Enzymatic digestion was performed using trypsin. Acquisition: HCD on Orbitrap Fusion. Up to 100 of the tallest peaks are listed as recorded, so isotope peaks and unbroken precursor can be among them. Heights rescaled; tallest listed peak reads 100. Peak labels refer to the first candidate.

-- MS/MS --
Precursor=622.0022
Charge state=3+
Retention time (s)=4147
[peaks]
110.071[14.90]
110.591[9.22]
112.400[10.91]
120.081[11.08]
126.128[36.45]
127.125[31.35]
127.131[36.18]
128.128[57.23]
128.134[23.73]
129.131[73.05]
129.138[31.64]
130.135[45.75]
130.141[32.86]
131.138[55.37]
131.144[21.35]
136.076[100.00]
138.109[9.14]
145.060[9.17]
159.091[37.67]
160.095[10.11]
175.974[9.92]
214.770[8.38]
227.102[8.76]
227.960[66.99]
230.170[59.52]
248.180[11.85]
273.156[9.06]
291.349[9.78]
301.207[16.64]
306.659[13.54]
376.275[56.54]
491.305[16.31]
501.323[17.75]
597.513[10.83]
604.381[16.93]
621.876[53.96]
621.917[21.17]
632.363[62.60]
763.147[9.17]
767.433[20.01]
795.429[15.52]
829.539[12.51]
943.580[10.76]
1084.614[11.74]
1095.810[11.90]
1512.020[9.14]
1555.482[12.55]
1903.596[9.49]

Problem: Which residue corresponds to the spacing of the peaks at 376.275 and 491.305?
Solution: Gap: 115.030 | Match: aspartate (D) | Residue mass: 115.027

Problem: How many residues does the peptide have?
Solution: 12 residues in total.

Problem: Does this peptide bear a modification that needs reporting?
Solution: Yes, it has a TMT 6/10/11-plex tag on the N-terminus and a TMT 6/10/11-plex tag on K12.

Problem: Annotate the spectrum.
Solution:
376.275: y1
491.305: y2
604.381: y3
501.323: b3
632.363: b4
795.429: b5
767.433: a5
136.076: imm. Y
230.170: intact tag
126.128: tag reporter
127.125: tag reporter
127.131: tag reporter
128.128: tag reporter
128.134: tag reporter
129.131: tag reporter
129.138: tag reporter
130.135: tag reporter
130.141: tag reporter
131.138: tag reporter
131.144: tag reporter

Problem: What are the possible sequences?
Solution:
- (tmt)-ITGMYQSSYLDK(tmt) (99%)